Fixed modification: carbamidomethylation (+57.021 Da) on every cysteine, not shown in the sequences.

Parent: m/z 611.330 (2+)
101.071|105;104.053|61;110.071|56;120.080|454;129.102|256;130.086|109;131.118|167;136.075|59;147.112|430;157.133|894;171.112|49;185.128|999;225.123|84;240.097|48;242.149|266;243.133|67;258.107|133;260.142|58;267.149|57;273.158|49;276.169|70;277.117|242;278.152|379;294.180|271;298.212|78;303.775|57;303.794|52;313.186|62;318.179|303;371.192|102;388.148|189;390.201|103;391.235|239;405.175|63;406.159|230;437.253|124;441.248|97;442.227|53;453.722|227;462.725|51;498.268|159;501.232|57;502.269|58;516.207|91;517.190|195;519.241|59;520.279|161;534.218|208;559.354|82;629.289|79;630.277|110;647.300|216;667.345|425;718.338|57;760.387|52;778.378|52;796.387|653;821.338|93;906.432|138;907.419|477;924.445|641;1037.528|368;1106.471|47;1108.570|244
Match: LAIQEFEIMK - 99%
Modifications: none; Elemental formula: C56H92N12O16S; Calculated monoisotopic mass: 1220.6475 Da; Matched intensity: 78%; Backbone bonds with an ion: 9 of 9; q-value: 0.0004; Source protein: Death-associated protein kinase 3-like (LOC116288077, A0A6P8H5A6)
Annotated peaks:
185.128,b2
157.133,a2
796.387,y6
924.445,y7
907.419,y7-NH3
120.080,imm F
147.112,y1
667.345,y5
278.152,y2
1037.528,y8
242.149,internal IQ
129.102,y1-H2O
1108.570,y9
277.117,internal EF
391.235,y3
406.159,internal EFE
453.722,y7-H2O²⁺
534.218,internal QEFE
388.148,internal EFE-H2O
520.279,y4
906.432,y7-H2O
258.107,internal QE
130.086,y1-NH3
101.071,imm Q
390.201,internal FEI
371.192,internal IQE
225.123,internal EI-H2O
298.212,b3
243.133,internal EI
405.175,internal QEF
313.186,internal AIQ
104.053,imm M
519.241,internal EFEI
260.142,y2-H2O
502.269,y4-H2O
442.227,internal AIQE
778.378,y6-H2O
462.725,y7²⁺
240.097,internal QE-H2O

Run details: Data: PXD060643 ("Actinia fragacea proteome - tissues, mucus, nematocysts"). The sample was obtained from Actinia fragacea. Sample details: extract: SDT buffer protein extract, trypsin digest. Proteolysis was carried out with trypsin. The spectra come from Q Exactive HF, and fragmentation was by HCD.